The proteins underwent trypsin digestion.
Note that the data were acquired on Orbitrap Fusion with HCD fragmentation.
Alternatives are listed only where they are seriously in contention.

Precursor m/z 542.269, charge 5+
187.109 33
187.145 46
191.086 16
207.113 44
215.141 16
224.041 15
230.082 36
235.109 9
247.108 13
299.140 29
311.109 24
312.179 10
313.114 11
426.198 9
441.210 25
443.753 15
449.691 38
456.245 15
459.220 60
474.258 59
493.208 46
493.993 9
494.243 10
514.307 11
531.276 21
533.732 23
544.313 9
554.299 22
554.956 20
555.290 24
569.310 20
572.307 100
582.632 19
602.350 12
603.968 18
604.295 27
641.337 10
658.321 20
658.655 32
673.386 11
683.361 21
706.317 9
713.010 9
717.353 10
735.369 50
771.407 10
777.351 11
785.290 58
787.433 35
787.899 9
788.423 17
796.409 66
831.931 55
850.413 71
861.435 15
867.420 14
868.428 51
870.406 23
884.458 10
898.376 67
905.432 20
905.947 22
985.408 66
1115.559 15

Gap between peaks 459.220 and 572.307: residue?
The peaks are 113.087 apart, matching leucine or isoleucine (L/I) with residue mass 113.084.

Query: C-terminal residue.
Lysine, K.

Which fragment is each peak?
441.210 (b5-H2O), 443.753 (y8++), 456.245 (y4-H2O), 459.220 (b5), 474.258 (y4), 531.276 (y14+++), 544.313 (a6), 554.299 (b6-H2O), 554.956 (y15+++), 555.290 (y15+++ 13C), 572.307 (b6), 602.350 (y5), 603.968 (y16+++), 658.321 (y17+++), 658.655 (y17+++ 13C), 673.386 (y6), 683.361 (y12++), 706.317 (internal PEHLND), 717.353 (b7-H2O), 735.369 (b7), 787.433 (y7), 787.899 (y14-NH3++), 796.409 (y14++), 831.931 (y15++), 905.432 (y16++), 1115.559 (y10)

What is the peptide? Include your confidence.
#1 KN[+0.9840]GGTLYYM[+15.9949]APEHLNDVNAKPTEK 0.90

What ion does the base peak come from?
m/z 572.307, ion b6, the first 6 residues (KNGGTL), charge 1+.

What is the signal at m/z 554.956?
Peak at m/z 554.956, assigned y15+++: the last 15 residues (APEHLNDVNAKPTEK), charge 3+.

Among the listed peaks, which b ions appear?
b5, b6 and b7.